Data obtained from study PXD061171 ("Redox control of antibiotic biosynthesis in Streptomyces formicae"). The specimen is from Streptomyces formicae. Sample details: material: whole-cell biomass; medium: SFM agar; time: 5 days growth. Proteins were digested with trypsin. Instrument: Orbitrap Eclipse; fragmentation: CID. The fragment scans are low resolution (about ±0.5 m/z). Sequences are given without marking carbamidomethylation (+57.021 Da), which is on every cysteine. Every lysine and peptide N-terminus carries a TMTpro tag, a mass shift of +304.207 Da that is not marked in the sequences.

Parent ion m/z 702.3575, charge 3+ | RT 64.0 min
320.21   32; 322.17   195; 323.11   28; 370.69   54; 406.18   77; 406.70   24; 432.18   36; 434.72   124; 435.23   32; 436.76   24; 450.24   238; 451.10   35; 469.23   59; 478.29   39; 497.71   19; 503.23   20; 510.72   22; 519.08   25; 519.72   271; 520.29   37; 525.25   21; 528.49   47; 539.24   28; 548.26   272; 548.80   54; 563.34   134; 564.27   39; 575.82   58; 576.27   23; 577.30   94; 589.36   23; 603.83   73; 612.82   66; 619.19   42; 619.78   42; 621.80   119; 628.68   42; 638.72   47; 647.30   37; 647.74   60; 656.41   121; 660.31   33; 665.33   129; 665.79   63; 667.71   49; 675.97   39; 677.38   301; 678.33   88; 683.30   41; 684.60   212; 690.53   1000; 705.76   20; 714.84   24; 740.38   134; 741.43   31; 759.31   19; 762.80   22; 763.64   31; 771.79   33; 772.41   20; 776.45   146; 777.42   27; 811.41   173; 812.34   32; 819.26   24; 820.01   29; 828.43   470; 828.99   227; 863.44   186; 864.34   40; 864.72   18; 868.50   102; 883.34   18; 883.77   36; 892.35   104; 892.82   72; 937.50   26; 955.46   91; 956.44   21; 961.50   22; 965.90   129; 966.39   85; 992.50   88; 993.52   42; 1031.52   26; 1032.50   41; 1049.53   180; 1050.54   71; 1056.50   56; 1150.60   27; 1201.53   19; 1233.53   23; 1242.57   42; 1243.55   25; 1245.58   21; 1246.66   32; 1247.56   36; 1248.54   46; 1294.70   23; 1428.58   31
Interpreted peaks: y2+ 322.17 | y3+ 450.24 | y4+ 563.34 | y5+ 677.38 | y6+ 776.45 | y7+ 863.44 | y8+ 992.50 | y9+ 1049.53 | y9++ 525.25 | y10+ 1150.60 | y10++ 575.82 | y12+ 1294.70 | y13++ 683.30 | b3+ 577.30 | b4+ 740.38 | b5+ 811.41 | b6+ 868.50 | b6++ 434.72 | b7+ 955.46 | b8+ 1056.50 | b10+ 1242.57 | b10++ 621.80 | b11++ 665.33 | b12++ 714.84 | b14++ 828.43 | b15++ 892.35 | b16++ 965.90 | y5-NH3+ 660.31 | b7-H2O+ 937.50 | b8-H2O++ 519.72 | b9-H2O++ 548.26 | b11-H2O++ 656.41 | y3+ M+1 451.10 | y4+ M+1 564.27 | y5+ M+1 678.33 | b4+ M+1 741.43 | y6+ M+1 777.42 | b5+ M+1 812.34 | y7+ M+1 864.34 | b7+ M+1 956.44 | y8+ M+1 993.52 | y9+ M+1 1050.54 | b10+ M+1 1243.55
Candidate: SNAYAGSTGESVNLQFR [0.99]
PTMs: only the fixed ones
Calculated monoisotopic mass: 2104.0510 Da
Precursor mass error: -0.1 ppm
Explained intensity: 57%
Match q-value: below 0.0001
Protein match: DUF124 domain-containing protein (KY5_5316, A0A291QFS8)
Protein's organism: Streptomyces formicae
Stretches of unproven order: S1-A3